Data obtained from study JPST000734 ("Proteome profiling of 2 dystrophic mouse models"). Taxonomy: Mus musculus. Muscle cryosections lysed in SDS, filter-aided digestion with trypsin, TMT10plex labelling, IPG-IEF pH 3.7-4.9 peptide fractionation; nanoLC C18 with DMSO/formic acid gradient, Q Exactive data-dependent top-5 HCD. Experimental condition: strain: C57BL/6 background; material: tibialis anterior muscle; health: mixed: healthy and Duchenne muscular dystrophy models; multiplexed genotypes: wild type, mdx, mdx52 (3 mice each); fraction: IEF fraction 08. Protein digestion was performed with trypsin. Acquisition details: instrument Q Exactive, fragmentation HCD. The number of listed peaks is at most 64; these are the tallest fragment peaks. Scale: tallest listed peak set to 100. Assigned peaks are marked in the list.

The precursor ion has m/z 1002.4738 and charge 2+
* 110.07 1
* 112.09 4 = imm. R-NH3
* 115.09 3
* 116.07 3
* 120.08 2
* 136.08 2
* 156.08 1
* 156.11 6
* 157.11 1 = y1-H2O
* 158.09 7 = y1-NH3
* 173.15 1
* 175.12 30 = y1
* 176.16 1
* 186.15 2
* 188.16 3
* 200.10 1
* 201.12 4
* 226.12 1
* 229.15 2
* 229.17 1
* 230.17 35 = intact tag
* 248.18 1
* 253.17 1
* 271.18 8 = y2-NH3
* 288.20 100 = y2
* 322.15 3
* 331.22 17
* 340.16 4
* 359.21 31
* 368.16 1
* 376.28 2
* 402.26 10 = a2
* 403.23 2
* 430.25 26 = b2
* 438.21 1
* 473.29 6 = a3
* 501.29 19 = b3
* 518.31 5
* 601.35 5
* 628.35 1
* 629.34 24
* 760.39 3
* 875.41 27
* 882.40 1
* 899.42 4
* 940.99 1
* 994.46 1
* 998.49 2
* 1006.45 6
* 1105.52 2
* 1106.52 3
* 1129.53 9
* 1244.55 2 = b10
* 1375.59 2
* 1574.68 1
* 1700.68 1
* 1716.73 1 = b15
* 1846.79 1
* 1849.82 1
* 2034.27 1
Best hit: (tmt)-AEATDADDPETDNAALR (fairly high)
Modified residues: a TMT 6/10/11-plex tag on the N-terminus
Formula: C78[13C]4H131N22[15N]O35
Error: +2.4 ppm
Cleavages seen: 5 of 16
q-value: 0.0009
Precursor neutral mass: 2002.933 Da